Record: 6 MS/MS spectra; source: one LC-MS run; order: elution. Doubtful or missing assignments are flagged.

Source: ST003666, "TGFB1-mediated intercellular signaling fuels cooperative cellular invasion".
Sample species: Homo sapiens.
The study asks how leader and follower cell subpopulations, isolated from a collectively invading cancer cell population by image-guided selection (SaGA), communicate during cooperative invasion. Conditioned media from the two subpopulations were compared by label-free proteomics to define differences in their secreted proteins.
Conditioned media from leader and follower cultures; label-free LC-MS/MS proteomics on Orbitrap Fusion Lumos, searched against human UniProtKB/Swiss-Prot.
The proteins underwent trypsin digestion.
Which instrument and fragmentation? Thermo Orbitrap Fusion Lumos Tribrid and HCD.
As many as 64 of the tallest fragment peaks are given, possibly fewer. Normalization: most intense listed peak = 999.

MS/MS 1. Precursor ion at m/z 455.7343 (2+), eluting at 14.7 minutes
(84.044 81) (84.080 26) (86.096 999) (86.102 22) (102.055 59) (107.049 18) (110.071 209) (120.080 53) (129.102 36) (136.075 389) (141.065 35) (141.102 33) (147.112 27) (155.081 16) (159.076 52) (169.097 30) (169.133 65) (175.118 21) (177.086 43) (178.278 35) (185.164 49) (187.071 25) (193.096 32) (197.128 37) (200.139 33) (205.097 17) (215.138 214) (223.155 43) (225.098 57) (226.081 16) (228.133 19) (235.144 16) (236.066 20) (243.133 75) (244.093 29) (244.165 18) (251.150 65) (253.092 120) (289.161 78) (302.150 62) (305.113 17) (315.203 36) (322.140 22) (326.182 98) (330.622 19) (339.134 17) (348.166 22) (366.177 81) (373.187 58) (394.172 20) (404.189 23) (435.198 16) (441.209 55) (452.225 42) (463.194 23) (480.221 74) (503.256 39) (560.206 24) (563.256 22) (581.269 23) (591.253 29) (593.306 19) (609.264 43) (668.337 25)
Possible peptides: no reliable match

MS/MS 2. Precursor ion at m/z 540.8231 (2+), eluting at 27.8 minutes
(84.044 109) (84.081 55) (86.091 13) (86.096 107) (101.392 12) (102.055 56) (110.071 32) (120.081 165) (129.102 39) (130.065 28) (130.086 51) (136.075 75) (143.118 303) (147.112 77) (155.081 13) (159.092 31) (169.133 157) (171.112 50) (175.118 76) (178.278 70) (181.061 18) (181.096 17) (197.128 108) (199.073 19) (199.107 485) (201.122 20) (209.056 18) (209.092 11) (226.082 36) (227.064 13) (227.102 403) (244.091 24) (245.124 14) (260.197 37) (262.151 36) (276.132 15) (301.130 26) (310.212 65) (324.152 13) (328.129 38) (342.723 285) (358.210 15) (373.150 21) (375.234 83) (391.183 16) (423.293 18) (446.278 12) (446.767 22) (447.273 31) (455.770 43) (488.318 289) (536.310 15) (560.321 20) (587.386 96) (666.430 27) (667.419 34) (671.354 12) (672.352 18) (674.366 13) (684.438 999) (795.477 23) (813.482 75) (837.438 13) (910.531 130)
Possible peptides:
  AVPEPVLLSR | 0.99
Annotation: 175.118 [y1], 262.151 [y2], 375.234 [y3], 488.318 [y4], 587.386 [y5], 684.438 [y6], 342.723 [y6++], 813.482 [y7], 910.531 [y8], 455.770 [y8++], 171.112 [b2], 245.124 [y2-NH3], 358.210 [y3-NH3], 666.430 [y6-H2O], 795.477 [y7-H2O], 446.767 [y8-H2O++], 143.118 [a2], 169.133 [internal-VP-CO], 197.128 [internal-VP], 199.107 [internal-PE-CO], 201.122 [internal-LS], 209.092 [internal-PE-H2O], 227.102 [internal-PE], 310.212 [internal-PVL], 324.152 [internal-PEP], 423.293 [internal-PVLL], 536.310 [internal-PEPVL], 84.044 [E-H2O immonium], 86.096 [L/I immonium], 102.055 [E immonium]

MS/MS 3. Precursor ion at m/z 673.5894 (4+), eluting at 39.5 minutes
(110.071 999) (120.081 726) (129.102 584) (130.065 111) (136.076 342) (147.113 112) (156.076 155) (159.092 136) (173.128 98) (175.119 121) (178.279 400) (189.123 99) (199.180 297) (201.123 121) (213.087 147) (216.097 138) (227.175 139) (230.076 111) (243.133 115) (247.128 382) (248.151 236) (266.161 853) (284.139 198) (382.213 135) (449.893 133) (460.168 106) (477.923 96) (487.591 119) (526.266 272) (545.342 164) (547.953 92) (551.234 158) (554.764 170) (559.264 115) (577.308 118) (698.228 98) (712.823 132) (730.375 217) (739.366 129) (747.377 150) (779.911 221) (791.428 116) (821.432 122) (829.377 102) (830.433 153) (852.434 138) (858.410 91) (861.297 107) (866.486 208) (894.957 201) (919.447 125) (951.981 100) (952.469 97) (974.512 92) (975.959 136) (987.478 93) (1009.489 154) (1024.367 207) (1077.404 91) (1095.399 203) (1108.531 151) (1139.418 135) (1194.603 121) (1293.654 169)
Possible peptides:
  HKPWLEPTYHGIVTENDNTVLLD | 0.90
Annotation: 247.128 [y2], 266.161 [b2], 730.375 [b12++], 779.911 [b13++], 830.433 [b14++], 894.957 [b15++], 951.981 [b16++], 1009.489 [b17++], 248.151 [b2-H2O], 821.432 [b14-H2O++], 1108.531 [b19-NH3++], 460.168 [internal-TEND], 526.266 [internal-PWLE], 110.071 [H immonium], 136.076 [Y immonium], 159.092 [W immonium]

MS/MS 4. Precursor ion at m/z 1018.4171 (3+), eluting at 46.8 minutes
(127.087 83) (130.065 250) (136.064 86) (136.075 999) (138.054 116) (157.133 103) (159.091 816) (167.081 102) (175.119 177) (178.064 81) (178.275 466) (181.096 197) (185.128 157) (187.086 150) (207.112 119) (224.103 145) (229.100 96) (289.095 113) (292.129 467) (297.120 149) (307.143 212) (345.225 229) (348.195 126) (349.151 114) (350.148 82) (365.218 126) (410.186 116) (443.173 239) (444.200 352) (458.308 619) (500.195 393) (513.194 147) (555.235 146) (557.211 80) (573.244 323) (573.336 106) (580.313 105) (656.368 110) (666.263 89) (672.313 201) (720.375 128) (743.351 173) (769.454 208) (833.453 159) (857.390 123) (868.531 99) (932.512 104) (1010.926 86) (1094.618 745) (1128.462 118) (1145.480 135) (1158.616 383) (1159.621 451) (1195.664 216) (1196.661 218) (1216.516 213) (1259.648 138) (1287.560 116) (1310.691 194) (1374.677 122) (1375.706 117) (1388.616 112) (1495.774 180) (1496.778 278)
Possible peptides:
  C[Pyro-carbamidomethyl]IWGPSYWC[Carbamidomethyl]QNTETAAQC[Carbamidomethyl]NAVEHC[Carbamidomethyl]K | 0.70
Annotation: 307.143 [y2], 444.200 [y3], 573.244 [y4], 672.313 [y5], 743.351 [y6], 857.390 [y7], 1145.480 [y9], 1216.516 [y10], 1287.560 [y11], 443.173 [b3], 500.195 [b4], 555.235 [y4-H2O], 1128.462 [y9-NH3], 666.263 [b6-H2O], 229.100 [a2], 136.075 [Y immonium], 159.091 [W immonium]

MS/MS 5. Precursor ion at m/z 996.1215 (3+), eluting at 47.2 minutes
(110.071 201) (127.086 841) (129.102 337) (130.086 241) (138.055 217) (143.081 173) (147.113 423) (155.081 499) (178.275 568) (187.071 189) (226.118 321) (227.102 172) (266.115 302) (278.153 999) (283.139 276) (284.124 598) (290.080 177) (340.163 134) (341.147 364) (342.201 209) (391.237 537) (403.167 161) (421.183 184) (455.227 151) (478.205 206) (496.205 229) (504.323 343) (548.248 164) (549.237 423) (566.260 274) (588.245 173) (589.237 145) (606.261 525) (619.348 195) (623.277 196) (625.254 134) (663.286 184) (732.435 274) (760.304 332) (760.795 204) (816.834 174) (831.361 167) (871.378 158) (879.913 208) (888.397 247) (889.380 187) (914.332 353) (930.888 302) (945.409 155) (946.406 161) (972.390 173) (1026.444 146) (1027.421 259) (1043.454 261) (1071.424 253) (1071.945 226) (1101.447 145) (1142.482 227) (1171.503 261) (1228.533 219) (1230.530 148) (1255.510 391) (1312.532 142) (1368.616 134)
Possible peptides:
  GPEGPQGP[Oxidation]P[Oxidation]GHQGPP[Oxidation]GP[Oxidation]DEC[Carbamidomethyl]EILDIIMK | 0.35
  GPEGPQGP[Oxidation]P[Oxidation]GHQGP[Oxidation]P[Oxidation]GPDEC[Carbamidomethyl]EILDIIMK | 0.25
  GPEGPQGPP[Oxidation]GH[Oxidation]QGPP[Oxidation]GP[Oxidation]DEC[Carbamidomethyl]EILDIIMK | 0.05
These differ only in where the modification sits.
Annotation (top candidate): 147.113 [y1], 278.153 [y2], 391.237 [y3], 504.323 [y4], 619.348 [y5], 732.435 [y6], 879.913 [y15++], 155.081 [b2], 284.124 [b3], 341.147 [b4], 566.260 [b6], 623.277 [b7], 1043.454 [b11], 1171.503 [b12], 1228.533 [b13], 1071.424 [b21++], 129.102 [y1-H2O], 130.086 [y1-NH3], 266.115 [b3-H2O], 548.248 [b6-H2O], 549.237 [b6-NH3], 831.361 [b9-H2O], 127.086 [a2], 187.071 [internal-EG], 226.118 [internal-PQ], 227.102 [internal-PE], 283.139 [internal-GPQ], 290.080 [internal-EC[Carbamidomethyl]], 340.163 [internal-GPQG], 342.201 [internal-ILD], 403.167 [internal-C[Carbamidomethyl]EI], 421.183 [internal-P[Oxidation]P[Oxidation]GH], 496.205 [internal-PP[Oxidation]GP[Oxidation]D], 606.261 [internal-P[Oxidation]P[Oxidation]GHQG], 110.071 [H immonium]

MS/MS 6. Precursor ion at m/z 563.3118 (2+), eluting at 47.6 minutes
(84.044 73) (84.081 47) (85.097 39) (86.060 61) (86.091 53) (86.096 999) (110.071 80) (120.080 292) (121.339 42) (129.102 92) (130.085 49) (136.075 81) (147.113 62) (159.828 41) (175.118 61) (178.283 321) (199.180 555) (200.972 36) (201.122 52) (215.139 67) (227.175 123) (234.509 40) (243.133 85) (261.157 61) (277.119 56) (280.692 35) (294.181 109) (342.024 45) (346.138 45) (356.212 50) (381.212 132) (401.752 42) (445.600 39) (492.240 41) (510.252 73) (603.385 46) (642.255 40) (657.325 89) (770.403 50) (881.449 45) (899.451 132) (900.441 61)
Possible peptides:
  LIELFESFK | 0.99
Annotation: 147.113 [y1], 294.181 [y2], 381.212 [y3], 510.252 [y4], 657.325 [y5], 770.403 [y6], 899.451 [y7], 227.175 [b2], 356.212 [b3], 129.102 [y1-H2O], 130.085 [y1-NH3], 492.240 [y4-H2O], 881.449 [y7-H2O], 199.180 [a2], 215.139 [internal-IE-CO], 243.133 [internal-IE], 261.157 [internal-LF], 277.119 [internal-FE], 84.044 [E-H2O immonium], 84.081 [K-NH3 immonium], 86.096 [L/I immonium], 120.080 [F immonium]